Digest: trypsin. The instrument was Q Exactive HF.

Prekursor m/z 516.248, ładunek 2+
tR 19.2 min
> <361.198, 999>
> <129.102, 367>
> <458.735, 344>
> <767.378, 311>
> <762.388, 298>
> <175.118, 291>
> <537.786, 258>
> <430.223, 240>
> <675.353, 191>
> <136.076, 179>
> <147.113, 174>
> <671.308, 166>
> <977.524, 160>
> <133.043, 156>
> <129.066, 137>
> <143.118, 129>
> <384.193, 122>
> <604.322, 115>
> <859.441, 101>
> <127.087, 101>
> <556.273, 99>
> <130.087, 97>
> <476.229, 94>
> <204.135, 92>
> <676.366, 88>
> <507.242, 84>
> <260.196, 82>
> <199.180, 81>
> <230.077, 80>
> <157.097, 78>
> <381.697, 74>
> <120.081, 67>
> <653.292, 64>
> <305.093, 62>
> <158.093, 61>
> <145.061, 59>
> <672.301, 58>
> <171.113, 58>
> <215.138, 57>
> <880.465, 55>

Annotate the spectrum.
175.118 y1 +R
361.198 y2 +W
476.229 y3 +D
604.322 y4 +K
675.353 y5 +A
762.388 y6 +S
381.697 y6^2+
859.441 y7 +P
430.223 y7^2+
458.735 y8^2+ +G
556.273 b6
671.308 b7 +D
158.093 y1-NH3
653.292 b7-H2O
145.061 a2
507.242 parent-H2O^2+

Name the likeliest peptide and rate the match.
{"DGPSAKDWR": "99%"}

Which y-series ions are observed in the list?
y1, y2, y3, y4, y5, y6, y7 and y8.

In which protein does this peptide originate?
Glyceraldehyde-3-phosphate dehydrogenase (GAPDH, A0A4Y5WRP7), residues 139 to 147; it is shared, with other genes numbering 1.

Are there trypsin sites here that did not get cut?
1 missed: after K6.